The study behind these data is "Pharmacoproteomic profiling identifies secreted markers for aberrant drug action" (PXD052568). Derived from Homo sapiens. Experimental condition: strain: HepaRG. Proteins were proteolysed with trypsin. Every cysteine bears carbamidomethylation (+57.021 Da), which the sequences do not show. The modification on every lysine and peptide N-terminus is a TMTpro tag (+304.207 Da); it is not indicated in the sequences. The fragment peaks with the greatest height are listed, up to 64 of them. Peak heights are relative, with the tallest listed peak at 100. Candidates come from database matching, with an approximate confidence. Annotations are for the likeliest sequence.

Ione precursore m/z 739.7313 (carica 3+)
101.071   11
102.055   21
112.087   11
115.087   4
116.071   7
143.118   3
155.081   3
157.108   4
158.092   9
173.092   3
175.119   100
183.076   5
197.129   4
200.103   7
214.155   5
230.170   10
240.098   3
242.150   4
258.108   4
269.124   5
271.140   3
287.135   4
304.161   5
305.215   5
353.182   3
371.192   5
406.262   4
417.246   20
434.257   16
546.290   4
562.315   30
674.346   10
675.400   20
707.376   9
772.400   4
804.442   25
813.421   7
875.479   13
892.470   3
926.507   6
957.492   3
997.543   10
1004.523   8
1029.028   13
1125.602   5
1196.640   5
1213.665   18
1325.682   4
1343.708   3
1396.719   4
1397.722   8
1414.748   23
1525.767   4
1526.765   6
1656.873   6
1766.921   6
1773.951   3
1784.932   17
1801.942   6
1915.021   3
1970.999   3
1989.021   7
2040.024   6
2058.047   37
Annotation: 175.119 is y1 +R, 304.161 is y2 +E, 417.246 is y3 +L, 546.290 is y4 +E, 674.346 is y5 +Q, 1213.665 is y10, 707.376 is y12++ +AE, 892.470 is y15++ +QLE, 434.257 is b1 +E, 562.315 is b2 +Q, 675.400 is b3 +L, 804.442 is b4 +E, 875.479 is b5 +A, 1004.523 is b6 +E, 157.108 is y1-H2O, 158.092 is y1-NH3, 287.135 is y2-NH3, 813.421 is y6-NH3, 926.507 is y7-NH3, 997.543 is y8-NH3, 1125.602 is y9-NH3, 1196.640 is y10-NH3, 1325.682 is y11-NH3, 1396.719 is y12-NH3, 1525.767 is y13-NH3, 406.262 is a1, 200.103 is internal AQ, 214.155 is internal QL-CO, 240.098 is internal QE-H2O, 242.150 is internal QL, 258.108 is internal QE, 271.140 is internal AQA, 353.182 is internal QLE-H2O, 371.192 is internal QLE, 101.071 is imm Q, 102.055 is imm E, 112.087 is imm R-NH3, 305.215 is tag ion, 1526.765 is y13-NH3 13C
Leading candidate: EQLEAEAQALRQELER (prob. 0.99)
Modified residues: only the fixed ones
Formula: C87[13C]7H158N26[15N]2O33
Monoisotopic mass: 2216.1722 Da
Error: -0.0 ppm
Share of listed intensity explained: 69%
Cleavages seen: 11 of 15
Source protein: Pre-B-cell leukemia transcription factor-interacting protein 1 (PBXIP1, Q96AQ6)
Position in protein: 385-400
Taxon: Homo sapiens
Observed mass: 2216.172 Da
Stretches of unproven order: A7-R11